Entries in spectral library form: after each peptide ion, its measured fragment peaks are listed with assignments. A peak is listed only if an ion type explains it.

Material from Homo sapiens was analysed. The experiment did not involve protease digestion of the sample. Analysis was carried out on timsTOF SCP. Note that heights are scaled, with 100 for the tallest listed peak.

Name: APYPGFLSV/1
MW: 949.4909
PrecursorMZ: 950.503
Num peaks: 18
302.152 7 int PGF
318.151 3 int YPG
332.161 2 b(3)
415.235 11 int PGFL
429.208 1 b(4)
486.245 5 b(5)
502.267 12 int PGFLS
562.267 4 int PYPGF
601.331 2 y(6)-H2O
605.308 7 a(6)
619.345 100 y(6)
633.305 14 b(6)
675.350 2 int PYPGFL
718.388 4 a(7)
746.388 18 b(7)
782.413 12 y(7)
833.425 6 b(8)
879.474 4 y(8)
Posterior probability: 99%

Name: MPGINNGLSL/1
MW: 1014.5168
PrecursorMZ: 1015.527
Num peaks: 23
268.166 6 int PGI
286.117 13 b(3)
371.218 44 a(4)
382.209 25 int PGIN
399.208 45 b(4)
485.268 15 y(5)-H2O
495.240 4 b(5)-H2O
513.250 32 b(5)
553.277 19 int PGINNG
599.293 11 a(6)
610.264 7 b(6)-NH3
617.329 19 y(6)
627.292 42 b(6)
667.291 29 b(7)-NH3
684.317 28 b(7)
769.402 34 a(8)
780.375 28 b(8)-NH3
781.368 7 b(8)-NH3+i
787.438 6 y(8)
797.396 56 b(8)
866.427 30 b(9)-H2O
884.473 100 y(9)
997.504 35 prec-H2O
Posterior probability: 99%

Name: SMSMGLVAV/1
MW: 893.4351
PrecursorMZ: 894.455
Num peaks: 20
219.082 7 b(2)
276.106 6 int SMG
288.193 9 y(3)
302.154 18 int MGL
306.113 9 b(3)
389.188 48 int SMGL
401.228 12 int MGLV
437.153 6 b(4)
476.164 86 b(5)-H2O
494.176 39 b(5)
579.267 60 a(6)
589.248 100 b(6)-H2O
589.336 8 y(6)
607.256 62 b(6)
678.337 25 a(7)
688.313 26 b(7)-H2O
706.331 38 b(7)
759.348 17 b(8)-H2O
777.375 13 b(8)
876.443 21 prec-H2O
Posterior probability: 99%

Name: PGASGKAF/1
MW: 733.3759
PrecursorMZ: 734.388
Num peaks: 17
273.157 11 int SGK
295.139 3 b(4)-H2O
313.158 13 b(4)
352.158 6 b(5)-H2O
365.222 13 y(3)
422.239 21 y(4)
480.259 16 b(6)-H2O
498.270 83 b(6)
509.267 27 y(5)
541.306 13 a(7)
551.294 41 b(7)-H2O
563.290 4 y(6)-NH3
569.308 100 b(7)
580.290 7 y(6)
620.322 4 y(7)-NH3
637.339 18 y(7)
716.377 47 prec-H2O
Posterior probability: 99%

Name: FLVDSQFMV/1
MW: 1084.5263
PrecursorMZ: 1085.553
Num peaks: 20
233.167 26 a(2)
261.162 24 b(2)
331.128 18 int DSQ
360.230 18 b(3)
363.170 52 int SQF
396.203 31 y(3)
430.193 20 int VDSQ
475.257 69 b(4)
478.192 97 int DSQF
506.250 45 y(4)-H2O
524.260 26 y(4)
534.297 22 a(5)
544.276 31 b(5)-H2O
562.290 27 b(5)
690.348 82 b(6)
708.314 24 y(6)-H2O
809.417 30 a(7)
820.389 17 b(7)-NH3
837.421 100 b(7)
968.466 17 b(8)
Posterior probability: 99%